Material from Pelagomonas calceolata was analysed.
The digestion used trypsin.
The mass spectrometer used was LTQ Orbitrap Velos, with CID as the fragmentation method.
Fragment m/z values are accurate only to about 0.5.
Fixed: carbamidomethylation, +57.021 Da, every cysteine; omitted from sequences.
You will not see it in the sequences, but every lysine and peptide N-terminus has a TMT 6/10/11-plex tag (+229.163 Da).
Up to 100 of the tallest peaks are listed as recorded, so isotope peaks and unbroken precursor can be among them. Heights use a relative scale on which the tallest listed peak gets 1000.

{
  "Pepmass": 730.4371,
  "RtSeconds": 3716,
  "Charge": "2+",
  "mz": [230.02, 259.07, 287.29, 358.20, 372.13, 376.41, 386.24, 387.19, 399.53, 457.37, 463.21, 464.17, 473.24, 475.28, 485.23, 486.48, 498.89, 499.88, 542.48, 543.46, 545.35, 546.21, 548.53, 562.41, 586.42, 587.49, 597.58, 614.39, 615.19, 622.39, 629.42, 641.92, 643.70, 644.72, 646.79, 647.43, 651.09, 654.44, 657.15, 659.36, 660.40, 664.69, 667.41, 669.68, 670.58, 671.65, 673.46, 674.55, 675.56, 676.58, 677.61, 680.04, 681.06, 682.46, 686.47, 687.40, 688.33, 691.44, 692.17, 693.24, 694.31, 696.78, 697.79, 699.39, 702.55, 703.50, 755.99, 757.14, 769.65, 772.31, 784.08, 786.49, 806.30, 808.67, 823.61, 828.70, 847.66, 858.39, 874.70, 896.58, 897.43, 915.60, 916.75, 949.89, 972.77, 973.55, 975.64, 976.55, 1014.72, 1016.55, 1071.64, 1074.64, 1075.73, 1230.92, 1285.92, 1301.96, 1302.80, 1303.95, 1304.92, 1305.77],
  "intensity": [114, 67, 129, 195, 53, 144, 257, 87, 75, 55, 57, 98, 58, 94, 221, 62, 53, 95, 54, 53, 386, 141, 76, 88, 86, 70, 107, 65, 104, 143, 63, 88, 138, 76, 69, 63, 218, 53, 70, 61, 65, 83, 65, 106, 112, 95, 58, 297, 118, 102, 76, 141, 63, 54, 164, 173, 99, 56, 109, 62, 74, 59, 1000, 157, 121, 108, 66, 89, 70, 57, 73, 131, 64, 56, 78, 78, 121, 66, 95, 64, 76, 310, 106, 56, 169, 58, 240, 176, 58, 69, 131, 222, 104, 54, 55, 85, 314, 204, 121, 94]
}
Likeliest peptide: GVVTTVEGVLTR
Est. probability: 0.99
Formula: C61[13C]4H115N16[15N]O20
Calculated monoisotopic mass: 1458.8609 Da
Mass error: -0.8 ppm
Share of listed intensity explained: 28%
Measured neutral mass: 1458.860 Da
Order taken from the database: G8-V9, L10-R12
Ion assignments: 287.29 b1 | 358.20 a2 | 386.24 b2 | 387.19 b2 13C | 457.37 a3 | 485.23 b3 | 545.35 y5 | 546.21 y5 13C | 586.42 b4 | 659.36 a5 | 687.40 b5 | 688.33 b5 13C | 786.49 b6 | 915.60 b7 | 916.75 b7 13C | 975.64 y9 | 976.55 y9 13C | 1071.64 b9 | 1074.64 y10 | 1075.73 y10 13C